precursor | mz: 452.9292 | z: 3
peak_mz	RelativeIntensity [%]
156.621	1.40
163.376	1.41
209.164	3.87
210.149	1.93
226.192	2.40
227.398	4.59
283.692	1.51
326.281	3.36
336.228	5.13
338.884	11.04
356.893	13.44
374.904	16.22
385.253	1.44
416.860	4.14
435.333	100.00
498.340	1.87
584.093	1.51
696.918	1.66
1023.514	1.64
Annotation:
- y3, 385.253
- y4, 498.340
Suggested sequence: NREFQAILPIR (low, 60%); alternatively something unlisted (low, 40%)
Measured neutral mass: 1355.766 Da

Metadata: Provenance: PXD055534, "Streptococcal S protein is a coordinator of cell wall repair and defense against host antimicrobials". The sample originates from Streptococcus pneumoniae D39. Conditions of this sample: strain: D39; material: cell lysate; medium: C+Y medium; time: exponential phase (OD600 0.2); extract: GFP-Trap pull-down. For digestion, trypsin was used. The data come from Orbitrap Exploris 480.